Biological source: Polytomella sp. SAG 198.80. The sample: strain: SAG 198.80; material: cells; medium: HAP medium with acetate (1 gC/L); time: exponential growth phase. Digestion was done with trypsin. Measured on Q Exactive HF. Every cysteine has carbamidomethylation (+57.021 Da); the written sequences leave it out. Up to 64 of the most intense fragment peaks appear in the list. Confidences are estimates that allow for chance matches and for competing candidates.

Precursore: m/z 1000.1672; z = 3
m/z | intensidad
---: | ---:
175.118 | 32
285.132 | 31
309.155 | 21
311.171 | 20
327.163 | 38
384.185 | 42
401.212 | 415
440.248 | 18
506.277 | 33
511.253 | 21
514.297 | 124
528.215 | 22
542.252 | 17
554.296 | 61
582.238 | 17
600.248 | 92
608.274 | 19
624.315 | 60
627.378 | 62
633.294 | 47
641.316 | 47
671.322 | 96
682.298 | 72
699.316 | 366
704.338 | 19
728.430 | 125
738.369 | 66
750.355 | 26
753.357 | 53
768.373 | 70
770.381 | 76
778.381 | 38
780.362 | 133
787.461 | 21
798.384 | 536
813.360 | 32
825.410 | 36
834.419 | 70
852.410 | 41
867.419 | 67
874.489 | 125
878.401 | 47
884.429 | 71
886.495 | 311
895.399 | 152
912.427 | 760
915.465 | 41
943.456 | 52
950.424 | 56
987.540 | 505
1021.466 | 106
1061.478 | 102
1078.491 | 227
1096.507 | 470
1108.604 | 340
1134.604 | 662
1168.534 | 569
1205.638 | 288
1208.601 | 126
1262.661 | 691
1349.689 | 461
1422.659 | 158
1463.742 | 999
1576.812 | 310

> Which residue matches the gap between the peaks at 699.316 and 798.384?
Between the peaks lies a gap of 99.068, matching valine (V), for which the residue mass is 99.068.

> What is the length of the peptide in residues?
Peptide length = 28 residues.

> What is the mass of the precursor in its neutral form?
The neutral mass is 2997.480 Da, from (m/z − 1.00728) × 3.

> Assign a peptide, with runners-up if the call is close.
HFNSNVVNPSPTQLNSGAFTSATLIPER
Est. probability: 0.99

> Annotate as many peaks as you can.
175.12 y1, 285.13 b2, 309.16 int. PTQ-H2O, 311.17 int. VNP, 327.16 int. PTQ, 384.19 y3-NH3, 401.21 y3, 440.25 int. PTQL, 514.30 y4, 582.24 b5-H2O, 600.25 b5, 627.38 y5, 641.32 int. PTQLNS, 671.32 a6, 682.30 b6-NH3, 699.32 b6, 728.43 y6, 768.37 b14 2+, 780.36 b7-H2O, 798.38 b7, 825.41 b15 2+, 884.43 a8, 886.50 y8, 895.40 b8-NH3, 912.43 b8, 987.54 y9, 1078.49 b10-H2O, 1096.51 b10, 1134.60 y10, 1205.64 y11, 1262.66 y12, 1349.69 y13, 1422.66 b13, 1463.74 y14, 1576.81 y15

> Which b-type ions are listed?
b2, b5, b6, b7, b8, b10, b13, b14 and b15.

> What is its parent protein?
Uncharacterized protein (PPAR00522_LOCUS21968, A0A7S0VWS2, Polytomella parva), residues 196 to 223.

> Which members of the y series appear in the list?
y1, y3, y4, y5, y6, y8, y9, y10, y11, y12, y13, y14 and y15.

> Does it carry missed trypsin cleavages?
None present.